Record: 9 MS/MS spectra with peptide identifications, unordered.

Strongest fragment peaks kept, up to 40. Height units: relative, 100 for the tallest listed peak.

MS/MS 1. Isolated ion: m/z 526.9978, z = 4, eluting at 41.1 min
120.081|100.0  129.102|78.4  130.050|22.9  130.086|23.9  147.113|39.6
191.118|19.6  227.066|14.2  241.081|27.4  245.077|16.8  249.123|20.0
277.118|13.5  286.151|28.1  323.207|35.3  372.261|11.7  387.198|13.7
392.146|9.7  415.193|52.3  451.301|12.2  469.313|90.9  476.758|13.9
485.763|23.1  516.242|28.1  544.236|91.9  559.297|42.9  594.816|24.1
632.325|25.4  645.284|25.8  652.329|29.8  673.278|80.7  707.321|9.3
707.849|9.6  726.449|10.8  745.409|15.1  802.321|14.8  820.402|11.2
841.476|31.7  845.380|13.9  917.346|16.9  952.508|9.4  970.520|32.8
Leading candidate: REEEEEDAFEDEKPPKK
Reliability: 99%
Also possible: none
Backbone bonds with an ion: 13 of 16
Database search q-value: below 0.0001
Observed mass: 2103.962 Da
Peak identities: Imm-F 120.081, y1-H2O 129.102, y1-NH3 130.086, y1 147.113, int. ED-H2O 227.066, int. ED 245.077, int. FE-CO 249.123, int. FE 277.118, b2 286.151, int. KPP 323.207, y3 372.261, a3 387.198, int. FED 392.146, b3 415.193, y4-H2O 451.301, y4 469.313, y8-H2O++ 476.758, y8++ 485.763, a4 516.242, b4 544.236, y9++ 559.297, y10++ 594.816, a5 645.284, y11++ 652.329, b5 673.278, y12-H2O++ 707.849, y6 726.449, b6 802.321, y7 841.476, b7 917.346, y8-H2O 952.508, y8 970.520

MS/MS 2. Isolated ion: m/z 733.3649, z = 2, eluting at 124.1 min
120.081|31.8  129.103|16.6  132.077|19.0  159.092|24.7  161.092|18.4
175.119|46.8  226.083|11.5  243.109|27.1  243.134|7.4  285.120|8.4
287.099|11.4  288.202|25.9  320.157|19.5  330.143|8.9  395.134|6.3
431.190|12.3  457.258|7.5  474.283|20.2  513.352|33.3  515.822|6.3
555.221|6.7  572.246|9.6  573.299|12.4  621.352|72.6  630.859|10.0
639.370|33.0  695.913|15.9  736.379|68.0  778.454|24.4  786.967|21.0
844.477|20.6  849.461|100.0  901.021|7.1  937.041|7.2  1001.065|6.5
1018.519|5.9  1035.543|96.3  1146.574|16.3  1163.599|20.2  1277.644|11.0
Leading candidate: TSNQWLDFWLR
Reliability: 99%
Also possible: none
Backbone bonds with an ion: 9 of 10
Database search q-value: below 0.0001
Observed mass: 1464.715 Da
Peak identities: Imm-F 120.081, Imm-W 159.092, a2 161.092, y1 175.119, int. NQ 243.109, b3-H2O 285.120, y2 288.202, int. SNQ 330.143, b4 431.190, y3-NH3 457.258, y3 474.283, y8-H2O++ 573.299, y4 621.352, y5 736.379, y6 849.461, y7-NH3 1018.519, y7 1035.543, y8-NH3 1146.574, y8 1163.599, y9 1277.644

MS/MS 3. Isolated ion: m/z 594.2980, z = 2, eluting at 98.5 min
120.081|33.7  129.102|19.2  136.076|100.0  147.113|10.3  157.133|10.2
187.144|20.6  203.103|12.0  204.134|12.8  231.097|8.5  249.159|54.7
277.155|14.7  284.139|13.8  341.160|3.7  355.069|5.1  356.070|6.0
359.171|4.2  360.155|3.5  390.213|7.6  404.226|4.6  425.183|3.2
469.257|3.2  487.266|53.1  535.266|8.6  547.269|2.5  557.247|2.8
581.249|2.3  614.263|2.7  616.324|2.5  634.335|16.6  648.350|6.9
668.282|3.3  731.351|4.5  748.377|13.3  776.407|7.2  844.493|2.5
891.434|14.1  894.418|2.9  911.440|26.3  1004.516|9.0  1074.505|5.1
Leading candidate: LYYNFPWGK
Reliability: 99%
Also possible: none
Backbone bonds with an ion: 8 of 8
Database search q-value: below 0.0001
Observed mass: 1186.581 Da
Peak identities: Imm-F 120.081, y1-H2O 129.102, Imm-Y 136.076, y1 147.113, y2 204.134, a2 249.159, b2 277.155, int. PW 284.139, int. PWG 341.160, int. NFP 359.171, y3 390.213, int. YNF 425.183, y4-H2O 469.257, y4 487.266, y5 634.335, y6-NH3 731.351, y6 748.377, y7-NH3 894.418, y7 911.440, y8 1074.505

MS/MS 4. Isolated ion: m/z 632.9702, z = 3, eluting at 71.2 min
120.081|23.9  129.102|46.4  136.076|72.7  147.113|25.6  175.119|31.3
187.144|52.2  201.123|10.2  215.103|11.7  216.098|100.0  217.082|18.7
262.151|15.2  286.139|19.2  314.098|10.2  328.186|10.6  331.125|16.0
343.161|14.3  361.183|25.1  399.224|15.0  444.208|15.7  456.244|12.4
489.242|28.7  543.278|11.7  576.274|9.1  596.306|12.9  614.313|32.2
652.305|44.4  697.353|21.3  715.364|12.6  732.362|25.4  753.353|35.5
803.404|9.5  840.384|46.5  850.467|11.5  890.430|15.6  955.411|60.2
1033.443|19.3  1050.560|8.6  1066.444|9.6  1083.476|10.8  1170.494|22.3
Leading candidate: SQIDVALSQDSTYQGER
Reliability: 98%
Also possible: none
Backbone bonds with an ion: 13 of 16
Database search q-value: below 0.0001
Observed mass: 1895.889 Da
Peak identities: Imm-Y 136.076, y1 175.119, int. LS 201.123, int. DV 215.103, b2 216.098, int. DVA 286.139, int. IDV 328.186, int. SQD 331.125, y3 361.183, int. IDVA 399.224, b4 444.208, int. QIDV 456.244, y4 489.242, b5 543.278, b6-H2O 596.306, b6 614.313, y5 652.305, y6 753.353, y7 840.384, y8 955.411, y9-NH3 1066.444, y9 1083.476, y10 1170.494

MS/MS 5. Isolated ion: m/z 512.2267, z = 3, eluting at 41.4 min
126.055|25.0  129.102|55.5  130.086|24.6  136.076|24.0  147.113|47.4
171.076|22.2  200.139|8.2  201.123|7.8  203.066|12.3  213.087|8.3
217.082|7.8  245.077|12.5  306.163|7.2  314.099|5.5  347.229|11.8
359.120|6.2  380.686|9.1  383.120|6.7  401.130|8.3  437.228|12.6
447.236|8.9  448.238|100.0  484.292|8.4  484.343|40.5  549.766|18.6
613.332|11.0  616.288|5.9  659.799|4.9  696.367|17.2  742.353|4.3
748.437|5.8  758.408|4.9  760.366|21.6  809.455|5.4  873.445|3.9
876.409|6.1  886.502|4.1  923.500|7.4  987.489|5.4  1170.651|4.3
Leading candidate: ESSDENLM[Oxidation]EHSLK
Reliability: 99%
Also possible: none
Backbone bonds with an ion: 9 of 12
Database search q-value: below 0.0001
Observed mass: 1533.658 Da
Peak identities: y1-H2O 129.102, y1-NH3 130.086, y1 147.113, b2 217.082, y3 347.229, int. DEN 359.120, y6++ 380.686, b4-H2O 401.130, y7++ 437.228, y4 484.292, y9-H2O++ 549.766, y5 613.332, y10++ 616.288, y11++ 659.799, y6-CH4SO 696.367, y6-H2O 742.353, y6 760.366, y7-CH4SO 809.455, y7 873.445, y8-CH4SO 923.500, y8 987.489

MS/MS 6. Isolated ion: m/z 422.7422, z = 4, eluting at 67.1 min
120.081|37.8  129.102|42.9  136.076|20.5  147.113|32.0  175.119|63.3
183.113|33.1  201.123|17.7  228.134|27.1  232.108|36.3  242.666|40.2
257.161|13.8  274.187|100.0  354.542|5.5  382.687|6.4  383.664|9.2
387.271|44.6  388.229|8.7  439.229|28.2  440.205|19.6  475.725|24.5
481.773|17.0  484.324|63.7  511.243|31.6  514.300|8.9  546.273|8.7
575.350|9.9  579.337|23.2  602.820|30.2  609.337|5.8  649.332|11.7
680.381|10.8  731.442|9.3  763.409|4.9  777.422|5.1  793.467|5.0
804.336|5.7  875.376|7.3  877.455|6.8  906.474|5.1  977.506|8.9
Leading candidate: LNAEKPHSIVDPLVR
Reliability: 90%
Also possible: none
Backbone bonds with an ion: 6 of 14
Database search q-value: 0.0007
Observed mass: 1686.940 Da
Peak identities: y1 175.119, int. SI-H2O 183.113, int. SI 201.123, b2 228.134, y4++ 242.666, y2-NH3 257.161, y2 274.187, y3 387.271, b8++ 439.229, y4 484.324, b11++ 602.820, int. PHSIVD 649.332, b8 877.455

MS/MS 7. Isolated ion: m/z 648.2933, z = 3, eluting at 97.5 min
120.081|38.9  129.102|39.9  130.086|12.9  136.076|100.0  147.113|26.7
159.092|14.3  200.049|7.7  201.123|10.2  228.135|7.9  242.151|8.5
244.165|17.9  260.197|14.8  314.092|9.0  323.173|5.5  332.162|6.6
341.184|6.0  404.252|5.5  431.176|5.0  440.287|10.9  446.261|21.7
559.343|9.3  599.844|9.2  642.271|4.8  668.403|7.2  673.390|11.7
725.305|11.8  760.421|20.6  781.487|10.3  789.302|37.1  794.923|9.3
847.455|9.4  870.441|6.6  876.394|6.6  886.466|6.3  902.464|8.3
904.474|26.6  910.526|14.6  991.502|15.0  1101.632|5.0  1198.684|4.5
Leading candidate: M[Oxidation]PWGWDYSGSSNLGELK
Reliability: 99%
Also possible: none
Backbone bonds with an ion: 11 of 16
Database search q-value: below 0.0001
Observed mass: 1941.858 Da
Peak identities: y1-H2O 129.102, y1-NH3 130.086, Imm-Y 136.076, y1 147.113, Imm-W 159.092, int. NL 228.135, y2 260.197, b3 431.176, y4 446.261, y5 559.343, int. PWGWD 642.271, y6 673.390, b6-CH4SO 725.305, y7 760.421, b6 789.302, y8 847.455, y9-H2O 886.466, y9 904.474, y10 991.502

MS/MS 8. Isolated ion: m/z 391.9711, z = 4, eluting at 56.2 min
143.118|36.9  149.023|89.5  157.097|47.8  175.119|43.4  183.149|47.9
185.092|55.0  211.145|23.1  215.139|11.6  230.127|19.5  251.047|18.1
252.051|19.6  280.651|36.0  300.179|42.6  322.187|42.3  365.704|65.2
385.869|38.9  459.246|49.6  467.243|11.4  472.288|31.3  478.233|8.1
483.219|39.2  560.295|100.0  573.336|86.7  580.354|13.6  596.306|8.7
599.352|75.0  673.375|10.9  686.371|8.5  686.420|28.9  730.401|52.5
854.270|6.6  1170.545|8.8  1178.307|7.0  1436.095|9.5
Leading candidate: DKSKTLGLEASIFR
Reliability: 90%
Also possible: none
Backbone bonds with an ion: 6 of 13
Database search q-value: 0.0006
Observed mass: 1563.855 Da
Peak identities: y1 175.119, b4++ 230.127, b5++ 280.651, y2 322.187, b7++ 365.704, b4 459.246, b5 560.295, b6 673.375, b7 730.401

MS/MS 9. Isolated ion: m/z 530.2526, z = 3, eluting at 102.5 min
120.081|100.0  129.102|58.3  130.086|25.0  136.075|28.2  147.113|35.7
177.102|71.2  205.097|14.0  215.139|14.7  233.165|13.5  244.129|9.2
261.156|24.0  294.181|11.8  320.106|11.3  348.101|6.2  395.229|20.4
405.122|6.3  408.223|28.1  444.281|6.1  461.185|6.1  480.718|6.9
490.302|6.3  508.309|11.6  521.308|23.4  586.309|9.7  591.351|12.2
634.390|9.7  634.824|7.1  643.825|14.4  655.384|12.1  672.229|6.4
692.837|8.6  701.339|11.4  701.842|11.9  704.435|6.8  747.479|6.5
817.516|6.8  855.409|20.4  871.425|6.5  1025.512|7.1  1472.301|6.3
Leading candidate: GFFDRSEDNLNFK
Reliability: 90%
Also possible: none
Backbone bonds with an ion: 5 of 12
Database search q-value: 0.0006
Observed mass: 1587.736 Da
Peak identities: Imm-F 120.081, y1-H2O 129.102, y1-NH3 130.086, y1 147.113, a2 177.102, b2 205.097, y4++ 261.156, y2 294.181, y3 408.223, y4 521.308

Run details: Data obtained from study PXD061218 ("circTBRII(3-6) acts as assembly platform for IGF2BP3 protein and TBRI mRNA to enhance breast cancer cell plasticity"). Derived from Homo sapiens. The digest was prepared with trypsin. Mass spectrometer: Orbitrap Exploris 480. Fragmentation method: HCD.